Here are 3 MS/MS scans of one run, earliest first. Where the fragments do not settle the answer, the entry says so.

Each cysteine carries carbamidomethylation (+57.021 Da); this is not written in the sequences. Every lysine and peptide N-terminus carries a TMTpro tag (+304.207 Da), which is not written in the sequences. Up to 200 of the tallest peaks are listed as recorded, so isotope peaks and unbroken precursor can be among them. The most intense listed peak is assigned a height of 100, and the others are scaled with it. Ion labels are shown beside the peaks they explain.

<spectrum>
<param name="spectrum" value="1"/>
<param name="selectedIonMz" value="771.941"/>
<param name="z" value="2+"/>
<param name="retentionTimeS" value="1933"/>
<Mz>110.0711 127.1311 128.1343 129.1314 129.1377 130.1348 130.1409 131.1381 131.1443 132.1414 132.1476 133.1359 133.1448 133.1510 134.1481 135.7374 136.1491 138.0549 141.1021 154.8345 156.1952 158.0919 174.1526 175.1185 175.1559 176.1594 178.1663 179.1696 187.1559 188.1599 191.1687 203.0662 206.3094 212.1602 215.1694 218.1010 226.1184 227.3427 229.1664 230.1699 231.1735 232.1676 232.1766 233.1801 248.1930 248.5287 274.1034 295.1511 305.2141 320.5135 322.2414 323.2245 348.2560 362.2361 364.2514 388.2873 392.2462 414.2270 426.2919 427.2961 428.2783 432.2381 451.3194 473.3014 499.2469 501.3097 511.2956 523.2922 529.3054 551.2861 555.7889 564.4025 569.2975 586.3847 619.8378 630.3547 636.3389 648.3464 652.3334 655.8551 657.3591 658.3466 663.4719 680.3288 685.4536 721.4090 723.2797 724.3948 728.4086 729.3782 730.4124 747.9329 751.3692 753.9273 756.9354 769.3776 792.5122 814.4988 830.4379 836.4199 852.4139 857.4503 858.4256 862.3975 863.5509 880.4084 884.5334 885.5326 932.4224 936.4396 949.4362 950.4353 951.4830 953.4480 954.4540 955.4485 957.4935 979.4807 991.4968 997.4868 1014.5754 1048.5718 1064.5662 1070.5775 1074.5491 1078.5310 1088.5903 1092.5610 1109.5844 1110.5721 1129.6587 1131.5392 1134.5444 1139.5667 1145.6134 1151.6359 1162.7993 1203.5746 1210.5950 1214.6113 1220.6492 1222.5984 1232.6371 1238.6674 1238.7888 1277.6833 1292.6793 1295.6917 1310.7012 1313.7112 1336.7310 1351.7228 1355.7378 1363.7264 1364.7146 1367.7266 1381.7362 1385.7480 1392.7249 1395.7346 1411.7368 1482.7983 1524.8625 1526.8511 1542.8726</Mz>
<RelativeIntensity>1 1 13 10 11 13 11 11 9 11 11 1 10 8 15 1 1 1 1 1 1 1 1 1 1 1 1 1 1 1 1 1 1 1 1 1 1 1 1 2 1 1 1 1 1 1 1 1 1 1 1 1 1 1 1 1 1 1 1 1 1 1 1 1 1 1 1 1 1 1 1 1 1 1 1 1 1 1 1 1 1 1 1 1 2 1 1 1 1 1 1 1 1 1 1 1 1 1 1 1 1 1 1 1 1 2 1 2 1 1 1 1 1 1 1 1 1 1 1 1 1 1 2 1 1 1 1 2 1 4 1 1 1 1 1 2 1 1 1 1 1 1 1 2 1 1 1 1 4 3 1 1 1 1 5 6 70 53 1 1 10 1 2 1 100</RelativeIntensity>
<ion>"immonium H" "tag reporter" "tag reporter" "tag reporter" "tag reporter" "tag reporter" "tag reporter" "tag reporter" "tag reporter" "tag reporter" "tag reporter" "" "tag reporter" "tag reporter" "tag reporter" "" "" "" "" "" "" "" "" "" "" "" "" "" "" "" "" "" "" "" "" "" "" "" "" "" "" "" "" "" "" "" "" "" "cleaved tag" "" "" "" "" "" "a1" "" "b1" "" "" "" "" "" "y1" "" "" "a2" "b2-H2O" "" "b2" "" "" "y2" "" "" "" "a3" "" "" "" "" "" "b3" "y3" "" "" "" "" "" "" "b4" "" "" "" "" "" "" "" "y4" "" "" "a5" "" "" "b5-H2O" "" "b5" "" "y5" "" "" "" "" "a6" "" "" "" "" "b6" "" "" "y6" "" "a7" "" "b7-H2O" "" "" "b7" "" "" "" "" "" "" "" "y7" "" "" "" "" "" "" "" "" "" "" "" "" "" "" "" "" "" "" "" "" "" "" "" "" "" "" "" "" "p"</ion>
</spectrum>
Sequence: SHEAEVLK, carrying a sodium ion in place of a proton (+21.982 Da) at an undetermined site [40%]

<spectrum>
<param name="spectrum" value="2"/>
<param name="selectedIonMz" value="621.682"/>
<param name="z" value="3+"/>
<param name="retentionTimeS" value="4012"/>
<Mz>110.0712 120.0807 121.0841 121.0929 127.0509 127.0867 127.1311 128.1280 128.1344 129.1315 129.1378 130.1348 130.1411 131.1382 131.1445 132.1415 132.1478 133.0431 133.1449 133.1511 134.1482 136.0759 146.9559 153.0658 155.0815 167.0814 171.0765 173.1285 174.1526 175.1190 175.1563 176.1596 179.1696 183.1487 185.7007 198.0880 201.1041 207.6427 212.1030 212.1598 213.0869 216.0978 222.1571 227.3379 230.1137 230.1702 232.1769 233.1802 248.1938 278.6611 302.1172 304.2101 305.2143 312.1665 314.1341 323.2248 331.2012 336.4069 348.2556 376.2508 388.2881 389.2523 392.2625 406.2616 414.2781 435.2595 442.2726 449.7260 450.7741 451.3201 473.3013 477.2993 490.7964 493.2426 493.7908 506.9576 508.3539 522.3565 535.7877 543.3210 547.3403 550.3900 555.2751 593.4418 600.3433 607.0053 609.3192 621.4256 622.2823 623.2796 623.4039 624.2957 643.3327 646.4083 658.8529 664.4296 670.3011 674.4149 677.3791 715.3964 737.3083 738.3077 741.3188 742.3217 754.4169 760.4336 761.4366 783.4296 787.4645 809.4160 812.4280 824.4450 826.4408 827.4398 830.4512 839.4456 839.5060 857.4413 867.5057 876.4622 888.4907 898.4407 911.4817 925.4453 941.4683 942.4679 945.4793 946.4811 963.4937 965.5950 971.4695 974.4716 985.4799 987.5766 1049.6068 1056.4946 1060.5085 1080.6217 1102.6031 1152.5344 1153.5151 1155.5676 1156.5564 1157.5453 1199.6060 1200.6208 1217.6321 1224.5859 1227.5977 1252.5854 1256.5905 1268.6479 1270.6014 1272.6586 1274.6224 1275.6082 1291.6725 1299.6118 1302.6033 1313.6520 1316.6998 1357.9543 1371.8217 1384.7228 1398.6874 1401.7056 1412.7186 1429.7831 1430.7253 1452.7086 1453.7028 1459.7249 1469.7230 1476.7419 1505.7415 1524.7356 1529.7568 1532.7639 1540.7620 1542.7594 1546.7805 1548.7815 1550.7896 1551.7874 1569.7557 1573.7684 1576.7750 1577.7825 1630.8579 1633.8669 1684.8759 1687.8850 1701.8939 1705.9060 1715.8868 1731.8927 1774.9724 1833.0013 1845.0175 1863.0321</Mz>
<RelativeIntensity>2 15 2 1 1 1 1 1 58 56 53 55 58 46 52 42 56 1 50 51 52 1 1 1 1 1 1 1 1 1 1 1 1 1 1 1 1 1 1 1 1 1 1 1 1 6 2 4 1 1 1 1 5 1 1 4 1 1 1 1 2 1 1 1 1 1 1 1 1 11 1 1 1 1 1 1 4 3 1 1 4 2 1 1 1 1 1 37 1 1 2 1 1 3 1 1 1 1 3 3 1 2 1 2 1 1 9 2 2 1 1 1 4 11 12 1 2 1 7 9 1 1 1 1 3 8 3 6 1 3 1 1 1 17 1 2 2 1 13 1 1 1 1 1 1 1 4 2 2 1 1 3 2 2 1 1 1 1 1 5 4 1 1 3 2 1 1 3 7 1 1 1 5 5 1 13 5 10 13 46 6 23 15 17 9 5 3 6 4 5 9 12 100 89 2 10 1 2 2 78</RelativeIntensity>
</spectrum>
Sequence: none found

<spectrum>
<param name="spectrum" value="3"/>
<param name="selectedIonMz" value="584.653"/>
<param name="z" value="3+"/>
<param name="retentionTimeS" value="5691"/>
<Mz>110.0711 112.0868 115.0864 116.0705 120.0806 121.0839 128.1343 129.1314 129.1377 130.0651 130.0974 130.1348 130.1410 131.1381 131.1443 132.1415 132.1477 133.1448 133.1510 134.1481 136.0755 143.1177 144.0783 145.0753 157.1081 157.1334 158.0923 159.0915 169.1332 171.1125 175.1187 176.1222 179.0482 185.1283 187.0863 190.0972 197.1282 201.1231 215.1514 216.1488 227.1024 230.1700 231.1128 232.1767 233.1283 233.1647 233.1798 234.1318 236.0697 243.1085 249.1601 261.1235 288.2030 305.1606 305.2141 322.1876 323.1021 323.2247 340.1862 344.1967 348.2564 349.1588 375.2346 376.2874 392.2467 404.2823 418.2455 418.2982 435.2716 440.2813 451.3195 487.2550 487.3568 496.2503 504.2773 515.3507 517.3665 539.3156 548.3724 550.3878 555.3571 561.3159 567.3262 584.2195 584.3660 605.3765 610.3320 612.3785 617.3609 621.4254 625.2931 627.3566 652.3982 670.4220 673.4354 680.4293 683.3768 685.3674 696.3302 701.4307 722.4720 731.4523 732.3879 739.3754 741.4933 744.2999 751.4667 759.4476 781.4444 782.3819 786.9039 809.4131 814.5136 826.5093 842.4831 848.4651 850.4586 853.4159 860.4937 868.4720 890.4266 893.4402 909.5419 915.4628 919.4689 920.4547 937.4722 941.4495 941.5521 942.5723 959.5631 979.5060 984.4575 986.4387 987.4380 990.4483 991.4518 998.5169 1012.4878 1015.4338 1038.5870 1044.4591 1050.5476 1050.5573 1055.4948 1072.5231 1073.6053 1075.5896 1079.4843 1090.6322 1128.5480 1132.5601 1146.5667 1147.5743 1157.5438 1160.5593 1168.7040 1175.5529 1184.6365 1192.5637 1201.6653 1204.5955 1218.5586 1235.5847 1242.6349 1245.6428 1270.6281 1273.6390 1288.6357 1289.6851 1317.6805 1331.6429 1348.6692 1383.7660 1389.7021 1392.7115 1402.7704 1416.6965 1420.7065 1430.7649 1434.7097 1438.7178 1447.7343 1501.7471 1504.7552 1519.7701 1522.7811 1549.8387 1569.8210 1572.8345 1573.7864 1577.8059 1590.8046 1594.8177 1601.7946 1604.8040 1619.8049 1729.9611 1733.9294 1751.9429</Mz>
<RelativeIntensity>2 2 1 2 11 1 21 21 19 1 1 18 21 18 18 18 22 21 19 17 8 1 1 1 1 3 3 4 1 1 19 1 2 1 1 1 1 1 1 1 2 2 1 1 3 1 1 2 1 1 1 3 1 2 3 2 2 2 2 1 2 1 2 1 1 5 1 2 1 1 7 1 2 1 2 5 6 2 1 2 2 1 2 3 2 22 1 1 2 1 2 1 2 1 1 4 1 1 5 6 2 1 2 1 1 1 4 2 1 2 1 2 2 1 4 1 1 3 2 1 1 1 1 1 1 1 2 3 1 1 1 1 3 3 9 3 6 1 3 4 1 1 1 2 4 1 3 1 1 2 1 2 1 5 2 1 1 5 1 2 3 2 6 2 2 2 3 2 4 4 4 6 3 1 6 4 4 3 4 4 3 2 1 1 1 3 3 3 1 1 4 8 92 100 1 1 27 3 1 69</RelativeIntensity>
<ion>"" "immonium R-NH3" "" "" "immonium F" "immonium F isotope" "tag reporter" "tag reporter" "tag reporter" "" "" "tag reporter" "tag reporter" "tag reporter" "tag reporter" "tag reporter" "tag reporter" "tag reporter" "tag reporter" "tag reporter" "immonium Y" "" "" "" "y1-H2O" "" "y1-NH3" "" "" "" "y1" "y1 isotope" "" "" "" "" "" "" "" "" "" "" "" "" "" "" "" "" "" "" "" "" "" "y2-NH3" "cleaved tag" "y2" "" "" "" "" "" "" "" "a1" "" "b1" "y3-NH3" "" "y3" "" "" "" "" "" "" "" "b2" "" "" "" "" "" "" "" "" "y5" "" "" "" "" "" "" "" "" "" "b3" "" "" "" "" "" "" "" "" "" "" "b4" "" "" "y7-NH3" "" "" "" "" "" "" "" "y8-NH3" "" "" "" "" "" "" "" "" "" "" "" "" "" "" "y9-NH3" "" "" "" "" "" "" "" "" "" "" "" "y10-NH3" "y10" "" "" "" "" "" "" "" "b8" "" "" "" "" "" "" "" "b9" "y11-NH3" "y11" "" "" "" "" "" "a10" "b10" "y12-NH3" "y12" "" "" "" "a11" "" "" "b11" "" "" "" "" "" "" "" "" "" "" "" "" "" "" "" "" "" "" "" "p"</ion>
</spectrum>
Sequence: VIYAMAGDGLLFR and a sodium ion in place of a proton (+21.982 Da), position not fixed by the fragments [90%]

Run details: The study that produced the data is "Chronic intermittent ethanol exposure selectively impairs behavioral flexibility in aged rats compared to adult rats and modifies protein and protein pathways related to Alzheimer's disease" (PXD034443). This sample is of Rattus norvegicus origin. Young adult (8 weeks) and aged (70 weeks) rats received ethanol or water by gavage every other day ten times, then were tested for spatial memory and behavioral flexibility. Hippocampal proteomes and phosphoproteomes were compared between ethanol- and water-treated rats within each age group using TMTpro multiplexing, with one plex per age group fractionated into many runs. Experimental condition: material: hippocampus; time: aged (70 weeks old at start); tmt mix: ethanol gavage and water gavage rats; fraction: 19. Proteins were proteolysed with trypsin. Instrument for these spectra: Q Exactive HF.